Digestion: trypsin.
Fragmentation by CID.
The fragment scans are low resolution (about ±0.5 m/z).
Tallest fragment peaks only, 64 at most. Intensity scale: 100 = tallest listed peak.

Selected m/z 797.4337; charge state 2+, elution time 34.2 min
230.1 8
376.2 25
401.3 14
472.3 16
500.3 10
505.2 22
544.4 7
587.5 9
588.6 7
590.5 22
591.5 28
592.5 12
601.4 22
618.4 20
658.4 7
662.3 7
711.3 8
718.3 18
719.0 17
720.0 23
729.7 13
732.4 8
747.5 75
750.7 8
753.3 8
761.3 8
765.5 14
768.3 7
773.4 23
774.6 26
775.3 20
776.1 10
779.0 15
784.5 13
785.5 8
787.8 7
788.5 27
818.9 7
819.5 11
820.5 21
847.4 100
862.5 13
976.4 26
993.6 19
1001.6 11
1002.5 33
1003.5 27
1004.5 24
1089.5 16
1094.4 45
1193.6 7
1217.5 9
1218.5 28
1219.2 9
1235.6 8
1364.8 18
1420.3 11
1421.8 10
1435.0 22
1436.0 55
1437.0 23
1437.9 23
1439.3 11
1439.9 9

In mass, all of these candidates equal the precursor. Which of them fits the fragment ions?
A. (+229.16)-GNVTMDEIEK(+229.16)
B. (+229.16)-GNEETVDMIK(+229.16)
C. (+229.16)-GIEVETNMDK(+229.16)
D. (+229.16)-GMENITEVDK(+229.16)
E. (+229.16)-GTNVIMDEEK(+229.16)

(A)

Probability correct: 99%
Assigned peaks: 376.2 y1 | 401.3 b2 | 472.3 a3 | 500.3 b3 | 505.2 y2 | 601.4 b4 | 618.4 y3 | 732.4 b5 | 747.5 y4 | 788.5 prec-H2O++ | 847.4 b6 | 862.5 y5 | 976.4 b7 | 993.6 y6 | 1089.5 b8 | 1094.4 y7 | 1193.6 y8 | 1218.5 b9